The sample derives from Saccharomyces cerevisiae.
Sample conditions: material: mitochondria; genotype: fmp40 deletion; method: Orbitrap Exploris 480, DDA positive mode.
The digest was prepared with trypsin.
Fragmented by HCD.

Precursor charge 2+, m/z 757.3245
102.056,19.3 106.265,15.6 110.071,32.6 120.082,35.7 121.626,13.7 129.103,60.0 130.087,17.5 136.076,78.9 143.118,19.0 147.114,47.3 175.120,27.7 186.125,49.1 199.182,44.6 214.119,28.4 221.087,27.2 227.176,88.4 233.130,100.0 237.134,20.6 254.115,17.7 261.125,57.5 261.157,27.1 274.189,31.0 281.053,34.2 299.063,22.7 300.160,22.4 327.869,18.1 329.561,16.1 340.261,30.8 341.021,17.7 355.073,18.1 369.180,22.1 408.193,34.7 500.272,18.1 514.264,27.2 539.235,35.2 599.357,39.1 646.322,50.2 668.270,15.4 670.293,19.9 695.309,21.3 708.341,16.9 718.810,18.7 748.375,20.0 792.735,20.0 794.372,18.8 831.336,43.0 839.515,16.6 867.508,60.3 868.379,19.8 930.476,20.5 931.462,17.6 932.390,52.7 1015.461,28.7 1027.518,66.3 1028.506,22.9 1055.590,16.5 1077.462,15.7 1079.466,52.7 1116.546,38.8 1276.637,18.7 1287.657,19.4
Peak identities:
102.056,immonium E
120.082,immonium F
129.103,y_1-H2O
130.087,y_1-NH3
136.076,immonium Y
147.114,y_1
254.115,b_3-H2O
261.157,y_2
408.193,y_3
539.235,y_4
668.270,y_5
670.293,y_10²⁺
831.336,y_6
932.390,y_7
1015.461,y_8-CH4SO
1079.466,y_8
Proposed peptide: SSPYFTYEMM(ox)NK
Assignment confidence: 90%
Lower-ranked matches: SSPYFTYEM(ox)MNK, 10%
Monoisotopic mass: 1512.6265 Da
Mass error: +5.2 ppm
Intensity explained: 30%
Bonds covered: 9 of 11
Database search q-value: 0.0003
Species: Saccharomyces cerevisiae
Precursor neutral mass: 1512.634 Da
Order taken from the database: P3-Y4